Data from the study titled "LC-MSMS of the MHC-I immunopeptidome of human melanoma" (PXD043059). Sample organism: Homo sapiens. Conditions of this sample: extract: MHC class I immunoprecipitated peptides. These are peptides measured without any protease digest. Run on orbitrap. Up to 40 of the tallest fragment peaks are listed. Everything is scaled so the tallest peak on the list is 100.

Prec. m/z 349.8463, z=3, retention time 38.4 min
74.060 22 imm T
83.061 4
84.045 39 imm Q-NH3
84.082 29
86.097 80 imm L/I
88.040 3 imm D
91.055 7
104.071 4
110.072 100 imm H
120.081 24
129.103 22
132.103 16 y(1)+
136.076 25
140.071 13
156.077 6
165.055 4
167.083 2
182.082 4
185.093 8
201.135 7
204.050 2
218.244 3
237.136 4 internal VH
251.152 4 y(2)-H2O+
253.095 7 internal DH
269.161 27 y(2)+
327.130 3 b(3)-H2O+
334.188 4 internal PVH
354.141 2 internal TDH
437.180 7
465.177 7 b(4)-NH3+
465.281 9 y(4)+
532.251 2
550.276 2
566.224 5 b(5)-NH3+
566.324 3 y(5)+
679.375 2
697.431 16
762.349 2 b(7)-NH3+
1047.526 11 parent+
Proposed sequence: QTDHTPVHL
ID confidence: 0.99
Runners-up: none close
Elemental formula: C45H70N14O15; Precursor error: +2.4 ppm; Cleavages seen: 4 of 8; Source protein: Negative elongation factor C/D (NELFCD, Q8IXH7); Neutral mass: 1046.517 Da; Stretches of unproven order: Q1-H4, P6-V7